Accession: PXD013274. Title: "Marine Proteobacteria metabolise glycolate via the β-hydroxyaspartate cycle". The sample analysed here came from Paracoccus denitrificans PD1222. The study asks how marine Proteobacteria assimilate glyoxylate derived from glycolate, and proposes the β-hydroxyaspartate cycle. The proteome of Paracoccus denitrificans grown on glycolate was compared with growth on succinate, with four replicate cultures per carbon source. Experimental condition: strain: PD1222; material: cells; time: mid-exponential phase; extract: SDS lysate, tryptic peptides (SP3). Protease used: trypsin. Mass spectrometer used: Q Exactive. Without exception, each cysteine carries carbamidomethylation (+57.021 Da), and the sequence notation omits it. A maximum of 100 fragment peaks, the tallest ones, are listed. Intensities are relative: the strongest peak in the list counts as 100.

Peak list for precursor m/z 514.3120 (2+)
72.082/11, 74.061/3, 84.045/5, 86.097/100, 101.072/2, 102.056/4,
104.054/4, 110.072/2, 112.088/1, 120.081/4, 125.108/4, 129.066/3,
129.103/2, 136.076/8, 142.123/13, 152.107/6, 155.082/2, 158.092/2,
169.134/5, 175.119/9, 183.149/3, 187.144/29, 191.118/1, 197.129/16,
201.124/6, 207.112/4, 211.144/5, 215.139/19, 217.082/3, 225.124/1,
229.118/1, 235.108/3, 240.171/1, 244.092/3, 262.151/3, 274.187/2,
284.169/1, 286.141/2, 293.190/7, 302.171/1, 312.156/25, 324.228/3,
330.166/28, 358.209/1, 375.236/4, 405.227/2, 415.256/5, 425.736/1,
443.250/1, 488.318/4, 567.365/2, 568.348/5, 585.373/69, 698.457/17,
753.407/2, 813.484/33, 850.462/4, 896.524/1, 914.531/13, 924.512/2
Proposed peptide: LTDLPLLSR
Estimated probability: 0.99
Modifications: none
Chemical formula: C46H82N12O14
Bonds covered: 8 of 8
Source protein: Selenide, water dikinase (selD, A1B5L3)
Residues: 251-259
Organism: Paracoccus denitrificans
Neutral mass: 1026.609 Da
Identified fragments: 74.061: imm. T | 86.097: imm. L/I | 112.088: imm. R-NH3 | 158.092: y1-NH3+ | 175.119: y1+ | 183.149: internal-LP-CO | 187.144: a2+ | 197.129: b2-H2O+ | 201.124: internal-LS | 211.144: internal-LP | 215.139: b2+ | 217.082: internal-TD | 229.118: internal-DL | 262.151: y2+ | 293.190: y5++ | 302.171: a3+ | 312.156: b3-H2O+ | 324.228: internal-LPL | 330.166: b3+ | 358.209: y3-NH3+ | 375.236: y3+ | 415.256: a4+ | 443.250: b4+ | 488.318: y4+ | 567.365: y5-H2O+ | 568.348: y5-NH3+ | 585.373: y5+ | 698.457: y6+ | 813.484: y7+ | 896.524: y8-H2O+ | 914.531: y8+